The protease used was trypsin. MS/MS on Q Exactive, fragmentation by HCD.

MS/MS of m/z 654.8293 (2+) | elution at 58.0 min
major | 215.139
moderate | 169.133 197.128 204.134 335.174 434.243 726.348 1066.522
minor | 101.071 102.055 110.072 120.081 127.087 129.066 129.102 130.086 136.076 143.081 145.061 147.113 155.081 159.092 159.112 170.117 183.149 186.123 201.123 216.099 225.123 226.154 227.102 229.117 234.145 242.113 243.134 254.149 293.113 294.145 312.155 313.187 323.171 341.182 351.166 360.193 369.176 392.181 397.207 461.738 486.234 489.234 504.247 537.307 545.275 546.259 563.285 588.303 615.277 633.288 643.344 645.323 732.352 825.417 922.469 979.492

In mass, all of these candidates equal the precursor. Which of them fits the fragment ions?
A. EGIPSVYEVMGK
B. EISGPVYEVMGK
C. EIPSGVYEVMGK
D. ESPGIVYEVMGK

B
b and y ion matches: 8 for A, 12 for B, 9 for C and 7 for D.

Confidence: 99%
Fragment assignments: a2 = 215.139 | y6 = 726.348 | int. PV = 197.128 | int. PV-CO = 169.133 | y3 = 335.174 | y2 = 204.134 | y10 = 1066.522 | y4 = 434.243 | y1-H2O = 129.102 | y8²⁺ = 461.738 | immonium Y = 136.076 | y8 = 922.469 | int. VYE = 392.181 | y5 = 563.285 | b2 = 243.134 | b2-H2O = 225.123 | y7 = 825.417 | int. YE = 293.113 | y1 = 147.113 | int. PVYE = 489.234 | b3-H2O = 312.155 | a1 = 102.055 | y9 = 979.492 | int. GP = 155.081 | b4-H2O = 369.176 | int. SGP = 242.113 | int. PVYEV = 588.303 | int. GP-CO = 127.087 | int. SGPV = 341.182 | y1-NH3 = 130.086 | y2-H2O = 186.123 | int. IS = 201.123 | int. GPV = 254.149 | int. PVY = 360.193 | int. SG = 145.061 | y5-NH3 = 546.259 | int. EV = 229.117 | y5-H2O = 545.275